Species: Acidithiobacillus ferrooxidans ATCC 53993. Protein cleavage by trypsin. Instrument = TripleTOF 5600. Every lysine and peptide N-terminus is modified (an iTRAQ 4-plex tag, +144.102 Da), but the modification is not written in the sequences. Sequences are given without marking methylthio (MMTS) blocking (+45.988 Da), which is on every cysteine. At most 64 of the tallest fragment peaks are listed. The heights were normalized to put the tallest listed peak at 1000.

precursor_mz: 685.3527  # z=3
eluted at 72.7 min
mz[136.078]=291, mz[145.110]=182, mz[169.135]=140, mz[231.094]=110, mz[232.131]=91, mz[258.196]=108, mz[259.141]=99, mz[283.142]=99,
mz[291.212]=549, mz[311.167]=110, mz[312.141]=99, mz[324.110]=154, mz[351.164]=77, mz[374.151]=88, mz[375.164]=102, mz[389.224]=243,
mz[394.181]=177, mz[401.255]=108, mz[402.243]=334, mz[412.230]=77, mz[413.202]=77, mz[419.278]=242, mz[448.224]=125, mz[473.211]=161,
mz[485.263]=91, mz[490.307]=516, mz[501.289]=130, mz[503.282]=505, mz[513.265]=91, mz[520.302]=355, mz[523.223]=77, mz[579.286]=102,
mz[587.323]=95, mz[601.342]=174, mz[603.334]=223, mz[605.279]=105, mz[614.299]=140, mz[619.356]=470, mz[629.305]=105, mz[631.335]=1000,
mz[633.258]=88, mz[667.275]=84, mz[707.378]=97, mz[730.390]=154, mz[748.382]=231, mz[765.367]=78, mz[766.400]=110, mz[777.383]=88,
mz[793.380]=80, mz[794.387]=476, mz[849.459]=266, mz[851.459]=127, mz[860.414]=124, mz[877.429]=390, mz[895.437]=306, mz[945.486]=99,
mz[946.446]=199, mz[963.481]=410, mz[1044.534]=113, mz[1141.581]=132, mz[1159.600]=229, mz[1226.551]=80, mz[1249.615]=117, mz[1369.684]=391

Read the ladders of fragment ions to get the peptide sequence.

Precursor at m/z 685.3527 and 3+, hence neutral mass 2053.036 Da.

y-ion series, C-terminus onward, starting at 19.018 (water plus a proton):
y1 291.212: +272.194 = K(+144.10)
y2 419.278: +128.066 = Q
y3 490.307: +71.029 = A
y4 619.356: +129.049 = E
y5 748.382: +129.026 = E
y7 963.481: +215.099 = perhaps N + T, or Q + S (order unknown)
y9 1159.600: +196.119 = perhaps P + V (order unknown)
Delta mass, final y ion to intact peptide (MH+): 894.44 = an unassigned stretch

b ladder as read from the N-terminus, with a proton (1.007) as the base:
b1 258.196: +257.189 = L/I with the terminal +144.10
b3 503.282: +245.086 = perhaps M + N (order unknown)
b4 631.335: +128.053 = Q
b5 794.387: +163.052 = Y
b6 895.437: +101.050 = T

Combined: L<gap 245.086>QYT<gap 196.119><gap 215.099>EEAQK. These steps give only the mass of each gap. L stands for leucine or isoleucine, which have the same mass.

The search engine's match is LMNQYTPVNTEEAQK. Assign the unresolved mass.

MN weighs 245.083, for the gap of 245.086.
PV weighs 196.121, for the gap of 196.119.
NT weighs 215.091, for the gap of 215.099.
Peptide mass: 2053.039 Da (calculated).

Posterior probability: 99%
Peak identities:
  631.34 b4
  291.21 y1
  490.31 y3
  503.28 b3
  794.39 b5
  619.36 y4
  963.48 y7
  877.43 b6-18
  402.24 y2-17
  895.44 b6
  136.08 Imm-Y
  849.46 y6
  419.28 y2
  748.38 y5
  1159.60 y9
  603.33 a4
  946.45 y7-17
  145.11 cleaved tag
  601.34 y4-18
  730.39 y5-18
  614.30 b4-17
  1141.58 y9-18
  1044.53 y8-18
  766.40 a5
  231.09 internal TE
  311.17 internal PVN
  258.20 b1
  945.49 y7-18
  485.26 b3-18
  777.38 b5-17